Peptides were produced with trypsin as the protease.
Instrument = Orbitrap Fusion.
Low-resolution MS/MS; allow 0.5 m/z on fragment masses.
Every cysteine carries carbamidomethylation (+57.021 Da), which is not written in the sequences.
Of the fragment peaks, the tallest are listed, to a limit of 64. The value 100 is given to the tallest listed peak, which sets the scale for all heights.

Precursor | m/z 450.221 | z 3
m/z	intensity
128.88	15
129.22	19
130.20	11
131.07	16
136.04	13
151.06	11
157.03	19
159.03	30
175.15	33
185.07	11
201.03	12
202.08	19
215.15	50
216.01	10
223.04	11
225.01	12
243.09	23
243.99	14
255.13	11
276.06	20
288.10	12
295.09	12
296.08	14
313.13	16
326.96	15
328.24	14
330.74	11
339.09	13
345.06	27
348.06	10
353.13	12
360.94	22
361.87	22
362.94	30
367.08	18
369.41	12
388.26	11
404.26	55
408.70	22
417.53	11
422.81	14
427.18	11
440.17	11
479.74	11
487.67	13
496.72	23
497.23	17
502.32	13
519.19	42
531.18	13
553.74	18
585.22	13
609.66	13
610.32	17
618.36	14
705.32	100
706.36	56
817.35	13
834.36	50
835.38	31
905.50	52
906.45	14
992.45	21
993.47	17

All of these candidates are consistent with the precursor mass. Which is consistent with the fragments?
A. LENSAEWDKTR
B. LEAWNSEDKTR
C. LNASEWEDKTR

LENSAEWDKTR, listed as A.

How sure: 99%
Labelled peaks: y5 705.32 | y5 iso1 706.36 | y3 404.26 | y7 905.50 | a2 215.15 | y6 834.36 | y4 519.19 | y1 175.15 | y6 iso1 835.38 | imm W 159.03 | y8 2+ 496.72 | b2 243.09 | y8 992.45 | y2 276.06 | y1-H2O 157.03 | y9 2+ 553.74 | y8 iso1 993.47 | y10 2+ 618.36 | y7 iso1 906.45 | b3-H2O 339.09 | y6-NH3 817.35 | y5 2+ 353.13 | b4-NH3 427.18